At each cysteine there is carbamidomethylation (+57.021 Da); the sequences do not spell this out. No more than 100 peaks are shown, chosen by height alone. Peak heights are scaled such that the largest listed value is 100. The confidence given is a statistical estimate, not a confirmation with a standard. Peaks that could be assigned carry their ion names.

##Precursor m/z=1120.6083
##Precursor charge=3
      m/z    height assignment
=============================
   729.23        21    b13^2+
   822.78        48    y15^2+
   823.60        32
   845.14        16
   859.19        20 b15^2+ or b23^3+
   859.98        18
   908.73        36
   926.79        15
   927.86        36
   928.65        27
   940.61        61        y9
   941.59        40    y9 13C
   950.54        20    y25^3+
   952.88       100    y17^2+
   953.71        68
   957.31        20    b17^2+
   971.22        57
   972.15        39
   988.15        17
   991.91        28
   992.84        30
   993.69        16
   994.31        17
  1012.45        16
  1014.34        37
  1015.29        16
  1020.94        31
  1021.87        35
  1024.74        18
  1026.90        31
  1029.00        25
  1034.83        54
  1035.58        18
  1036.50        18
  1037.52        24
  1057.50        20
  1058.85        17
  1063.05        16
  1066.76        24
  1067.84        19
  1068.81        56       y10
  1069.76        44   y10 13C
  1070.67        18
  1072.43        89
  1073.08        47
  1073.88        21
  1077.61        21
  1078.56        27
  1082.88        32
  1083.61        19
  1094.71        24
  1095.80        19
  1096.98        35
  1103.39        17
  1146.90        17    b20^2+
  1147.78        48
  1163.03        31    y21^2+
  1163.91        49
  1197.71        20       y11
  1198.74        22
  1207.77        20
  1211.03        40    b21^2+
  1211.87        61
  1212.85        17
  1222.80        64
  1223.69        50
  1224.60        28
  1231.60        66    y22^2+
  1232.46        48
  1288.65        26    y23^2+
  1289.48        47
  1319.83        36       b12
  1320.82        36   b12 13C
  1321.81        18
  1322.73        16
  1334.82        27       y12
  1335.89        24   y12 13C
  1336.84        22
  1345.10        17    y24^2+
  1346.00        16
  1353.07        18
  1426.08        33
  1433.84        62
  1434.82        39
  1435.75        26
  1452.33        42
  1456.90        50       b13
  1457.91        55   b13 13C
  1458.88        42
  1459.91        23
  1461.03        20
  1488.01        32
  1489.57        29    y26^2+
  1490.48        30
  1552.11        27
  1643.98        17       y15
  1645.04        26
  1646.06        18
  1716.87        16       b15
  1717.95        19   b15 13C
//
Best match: LGLVECLNHGLLHPYPVLHEKPGEVVAQIK
Posterior probability: 0.90
PTMs: only the fixed ones | Elemental formula: C154H247N41O41S | Monoisotopic mass: 3358.8224 Da | Precursor error: -5.7 ppm | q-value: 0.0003 | Protein match: Peptidase M24 domain-containing protein (CHLRE_13g604650v5, A8JAW4) | Residues: 297-326 | Organism: Chlamydomonas reinhardtii | Neutral mass: 3358.803 Da | Residues whose order the peaks leave open: L1-V4, G10-L12, P14-Y15, P16-V17, P22-K30

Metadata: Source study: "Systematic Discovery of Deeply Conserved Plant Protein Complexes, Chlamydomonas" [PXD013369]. Taxon: Chlamydomonas reinhardtii. Conditions of this sample: run type: fraction series; strain: UTEX 2337 (cell wall-less); material: whole cells; extract: nuclear extract (CelLytic PN kit); method: size exclusion fractionation (BioSep-SEC-s4000), Orbitrap Fusion; fraction: 34. The proteins underwent trypsin digestion. Low-resolution MS/MS; allow 0.5 m/z on fragment masses.